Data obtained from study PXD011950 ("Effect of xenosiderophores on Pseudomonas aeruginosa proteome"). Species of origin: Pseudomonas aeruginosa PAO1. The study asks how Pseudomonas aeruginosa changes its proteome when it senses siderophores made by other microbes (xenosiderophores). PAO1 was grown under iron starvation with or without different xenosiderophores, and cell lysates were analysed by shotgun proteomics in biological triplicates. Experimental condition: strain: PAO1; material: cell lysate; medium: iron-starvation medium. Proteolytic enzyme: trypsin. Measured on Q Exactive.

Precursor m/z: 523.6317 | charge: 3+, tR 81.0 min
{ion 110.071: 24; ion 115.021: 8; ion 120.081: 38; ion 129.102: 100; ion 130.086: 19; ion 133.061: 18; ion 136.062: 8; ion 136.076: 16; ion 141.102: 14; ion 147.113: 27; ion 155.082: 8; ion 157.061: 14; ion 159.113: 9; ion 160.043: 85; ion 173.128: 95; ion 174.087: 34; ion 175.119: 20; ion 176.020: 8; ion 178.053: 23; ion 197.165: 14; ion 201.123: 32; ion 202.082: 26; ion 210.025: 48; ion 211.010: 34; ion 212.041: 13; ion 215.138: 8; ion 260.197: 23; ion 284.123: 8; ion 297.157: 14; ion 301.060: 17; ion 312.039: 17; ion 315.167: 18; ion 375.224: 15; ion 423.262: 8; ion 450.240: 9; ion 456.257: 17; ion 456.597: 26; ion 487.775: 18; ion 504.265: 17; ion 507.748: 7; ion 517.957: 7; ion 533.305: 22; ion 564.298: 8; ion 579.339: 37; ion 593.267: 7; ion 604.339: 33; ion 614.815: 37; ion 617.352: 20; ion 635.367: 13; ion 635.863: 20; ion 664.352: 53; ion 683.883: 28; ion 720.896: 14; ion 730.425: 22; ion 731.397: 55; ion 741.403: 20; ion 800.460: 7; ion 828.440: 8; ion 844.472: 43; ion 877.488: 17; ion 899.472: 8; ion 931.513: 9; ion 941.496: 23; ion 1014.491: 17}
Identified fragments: {"175.119": "y1 +R", "533.305": "y5", "604.339": "y6 +A", "741.403": "y7 +H", "828.440": "y8 +S", "899.472": "y9 +A", "450.240": "y9(2+)", "1014.491": "y10 +D", "507.748": "y10(2+)", "564.298": "y11(2+) +L", "614.815": "y12(2+) +T", "664.352": "y13(2+) +V", "720.896": "y14(2+) +I", "517.957": "parent-17(3+)", "110.071": "immonium H"}
Suggested sequence: KIVTLDASHASLASR (0.99)
Precursor error: +3.2 ppm
Protein's organism: Pseudomonas aeruginosa
Measured neutral mass: 1567.873 Da
Residues whose order the peaks leave open: S11-S14